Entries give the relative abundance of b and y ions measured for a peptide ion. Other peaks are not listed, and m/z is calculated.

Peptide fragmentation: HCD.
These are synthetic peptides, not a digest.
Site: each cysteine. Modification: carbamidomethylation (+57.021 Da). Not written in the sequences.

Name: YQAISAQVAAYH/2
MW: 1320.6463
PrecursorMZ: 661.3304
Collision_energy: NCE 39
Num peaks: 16
156.0768 774 y1
292.1292 999 b2
319.1401 383 y2
363.1663 430 b3
390.1772 192 y3
461.2143 191 y4
476.2504 9 b4
560.2827 66 y5
563.2824 6 b5
634.3195 4 b6
688.3413 15 y6
759.3784 24 y7
762.3781 5 b7
846.4105 51 y8
959.4945 13 y9
1030.5316 22 y10

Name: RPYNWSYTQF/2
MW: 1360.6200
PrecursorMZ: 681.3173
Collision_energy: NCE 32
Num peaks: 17
166.0863 379 y1
254.1611 93 b2
294.1448 165 y2
359.1770 48 b5++
395.1925 76 y3
402.6930 90 b6++
417.2245 89 b3
484.2247 28 b7++
531.2674 285 b4
534.7485 169 b8++
558.2559 8 y4
598.7778 16 b9++
717.3467 421 b5
804.3787 999 b6
967.4421 967 b7
1068.4897 498 b8
1196.5483 209 b9

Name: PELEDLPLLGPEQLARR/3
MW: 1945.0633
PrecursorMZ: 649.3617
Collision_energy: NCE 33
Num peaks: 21
175.1190 78 y1
227.1026 573 b2
322.2036 18 y5++
340.1867 140 b3
435.2512 11 y7++
463.7620 64 y8++
469.2293 49 b4
520.3040 44 y9++
576.8460 15 y10++
584.2562 87 b5
625.3724 631 y11++
681.9144 652 y12++
697.3403 28 b6
739.4279 381 y13++
803.9492 477 y14++
860.4912 999 y15++
869.4952 21 y7
907.4771 15 b8
925.0125 411 y16++
926.5167 42 y8
1249.7375 20 y11

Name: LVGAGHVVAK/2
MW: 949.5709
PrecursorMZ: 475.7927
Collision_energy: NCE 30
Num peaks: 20
147.1128 44 y1
213.1598 185 b2
218.1499 45 y2
270.1812 50 b3
277.1765 4 y5++
305.6872 17 y6++
317.2183 32 y3
341.2057 21 y7++
369.7165 220 y8++
416.2867 33 y4
419.2507 183 y9++
535.2987 18 b6
553.3456 24 y5
610.3671 106 y6
634.3671 21 b7
681.4042 43 y7
733.4355 22 b8
738.4257 999 y8
804.4727 15 b9
837.4941 113 y9

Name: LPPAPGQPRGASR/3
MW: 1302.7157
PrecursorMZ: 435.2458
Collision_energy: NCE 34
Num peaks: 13
175.1190 32 y1
211.1441 47 b2
308.1969 3 b3
322.1854 5 y6++
333.1881 3 y3
390.2096 8 y4
414.7254 9 y8++
463.2518 286 y9++
498.7703 100 y10++
547.2967 999 y11++
595.8231 37 y12++
643.3634 5 y6
925.4962 8 y9

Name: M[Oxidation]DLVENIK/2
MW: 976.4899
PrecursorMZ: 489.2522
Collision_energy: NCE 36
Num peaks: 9
147.1128 999 y1
260.1969 359 y2
263.0696 592 b2
374.2398 327 y3
376.1537 358 b3
503.2824 481 y4
602.3508 693 y5
715.4349 206 y6
830.4618 227 y7

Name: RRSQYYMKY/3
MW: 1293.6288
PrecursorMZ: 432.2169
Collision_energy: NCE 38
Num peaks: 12
157.1084 58 b2++
182.0812 639 y1
264.6537 337 b4++
310.1761 129 y2
313.2095 39 b2
346.1854 640 b5++
400.2415 59 b3
427.7170 999 b6++
493.2373 275 b7++
557.2847 287 b8++
691.3634 177 b5
854.4268 279 b6

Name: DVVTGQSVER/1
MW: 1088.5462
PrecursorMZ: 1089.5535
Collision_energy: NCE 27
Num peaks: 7
175.1190 473 y1
304.1616 51 y2
415.2187 42 b4
600.2988 68 b6
675.3420 69 y6
687.3308 118 b7
974.5266 999 y9

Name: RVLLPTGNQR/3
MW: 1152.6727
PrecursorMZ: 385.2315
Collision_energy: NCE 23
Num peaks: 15
175.1190 54 y1
237.6246 12 y4++
241.6761 12 b4++
256.1768 27 b2
290.2025 28 b5++
303.1775 75 y2
336.6748 421 y6++
340.7263 12 b6++
369.2609 579 b3
417.2205 61 y3
474.2419 287 y4
482.3449 999 b4
499.2931 40 y9++
575.2896 280 y5
672.3423 214 y6

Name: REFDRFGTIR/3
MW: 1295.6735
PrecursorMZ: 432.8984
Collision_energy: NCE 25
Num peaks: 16
175.1190 305 y1
286.1510 61 b2
288.2030 44 y2
297.1739 44 y5++
352.6774 316 b5++
375.2245 999 y6++
389.2507 66 y3
426.2116 33 b6++
446.2722 362 y4
454.7223 16 b7++
505.2462 292 b8++
506.2722 211 y8++
548.2463 454 b4
561.7881 437 b9++
570.7935 408 y9++
593.3406 282 y5

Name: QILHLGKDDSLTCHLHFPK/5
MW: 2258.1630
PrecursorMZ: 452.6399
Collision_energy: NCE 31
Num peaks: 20
147.1128 351 y1
242.1499 89 b2
244.1656 664 y2
264.6501 77 y4++
321.1921 46 y5++
389.7216 181 y6++
391.2340 270 y3
452.2239 999 y11+++
469.7369 285 y7++
520.2607 543 y8++
528.2929 219 y4
552.2717 91 y14+++
576.8028 56 y9++
589.9664 119 y15+++
620.3188 128 y10++
635.6527 85 y16+++
641.3770 127 y5
735.3457 81 y12++
778.4359 119 y6
827.9039 57 y14++

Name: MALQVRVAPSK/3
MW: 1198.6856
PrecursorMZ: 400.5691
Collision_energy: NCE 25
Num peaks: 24
147.1128 43 y1
203.0849 79 b2
234.1448 11 y2
316.1689 5 b3
329.2057 5 y6++
331.1976 86 y3
350.2021 4 b6++
378.7400 24 y7++
399.7364 2 b7++
402.2347 13 y4
435.2549 3 b8++
442.7693 106 y8++
444.2275 2 b4
483.7813 1 b9++
499.3113 585 y9++
501.3031 9 y5
534.8298 999 y10++
543.2960 1 b5
657.4042 11 y6
699.3970 1 b6
756.4727 24 y7
798.4655 1 b7
869.5026 8 b8
884.5312 25 y8

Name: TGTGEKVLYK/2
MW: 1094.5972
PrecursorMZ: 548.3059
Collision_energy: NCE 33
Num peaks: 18
147.1128 951 y1
159.0764 614 b2
260.1241 197 b3
310.1761 687 y2
418.7475 115 y7++
423.2602 282 y3
446.1881 86 b5
469.2713 999 y8++
497.7820 765 y9++
522.3286 173 y4
650.4236 241 y5
673.3515 347 b7
779.4662 175 y6
786.4356 491 b8
836.4876 590 y7
937.5353 240 y8
949.4989 361 b9
994.5568 162 y9

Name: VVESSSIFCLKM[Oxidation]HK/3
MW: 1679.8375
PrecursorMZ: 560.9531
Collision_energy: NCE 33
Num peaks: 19
147.1128 227 y1
199.1441 673 b2
284.1717 142 y2
328.1867 35 b3
431.2071 191 y3
490.2462 174 y7++
546.7883 87 y8++
559.3021 165 y4
590.3043 79 y9++
633.8203 290 y10++
672.3862 126 y5
677.3363 601 y11++
741.8576 999 y12++
791.3918 352 y13++
832.4168 226 y6
979.4852 496 y7
1092.5692 35 y8
1179.6013 30 y9
1266.6333 28 y10